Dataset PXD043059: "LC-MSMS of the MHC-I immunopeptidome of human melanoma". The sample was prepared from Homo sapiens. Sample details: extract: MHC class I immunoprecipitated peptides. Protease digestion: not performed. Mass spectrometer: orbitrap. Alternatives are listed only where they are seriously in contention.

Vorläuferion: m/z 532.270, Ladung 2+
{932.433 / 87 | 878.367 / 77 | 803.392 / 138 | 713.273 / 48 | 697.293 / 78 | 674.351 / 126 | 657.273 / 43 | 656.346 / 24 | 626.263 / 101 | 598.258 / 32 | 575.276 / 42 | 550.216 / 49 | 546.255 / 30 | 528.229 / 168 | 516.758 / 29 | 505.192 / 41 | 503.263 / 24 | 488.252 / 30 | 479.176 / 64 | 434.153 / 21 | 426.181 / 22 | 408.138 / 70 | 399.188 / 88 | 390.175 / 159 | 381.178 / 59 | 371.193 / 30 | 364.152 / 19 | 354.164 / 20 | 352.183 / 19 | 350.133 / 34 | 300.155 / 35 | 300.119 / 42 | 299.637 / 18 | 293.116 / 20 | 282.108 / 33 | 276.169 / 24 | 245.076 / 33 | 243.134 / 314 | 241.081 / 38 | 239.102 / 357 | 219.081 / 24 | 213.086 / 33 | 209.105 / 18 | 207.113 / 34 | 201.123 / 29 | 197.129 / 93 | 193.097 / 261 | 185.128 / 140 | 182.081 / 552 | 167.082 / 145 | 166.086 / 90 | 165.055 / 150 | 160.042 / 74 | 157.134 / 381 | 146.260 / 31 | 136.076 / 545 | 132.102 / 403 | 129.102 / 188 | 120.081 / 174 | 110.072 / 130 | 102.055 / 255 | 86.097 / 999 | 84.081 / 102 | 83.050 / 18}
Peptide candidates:
1. KFPDSVEEL | almost certain
Modifications: none
Formula: C48H74N10O17
Share of listed intensity explained: 41%
Source protein: Mitochondrial import receptor subunit TOM34 (TOMM34, Q15785)
Position in protein: 4-12
Taxon: Homo sapiens
Residues whose order the peaks leave open: K1-F2, P3-D4
Assignments:
132.102	y1
276.169	b2
488.252	b4
575.276	b5
674.351	b6
803.392	b7
932.433	b8
243.134	y2-18
656.346	b6-18
282.108	internal PDS-18
300.119	internal PDS
399.188	internal PDSV
528.229	internal PDSVE
657.273	internal PDSVEE
84.081	imm K-17
86.097	imm L/I
102.055	imm E
120.081	imm F
Looks chimeric with: ALDMEIHAY (2+, m/z 531.75): y1 182.081, b2 185.128, b3 300.155, y3 390.175, y4 503.263, y7 878.367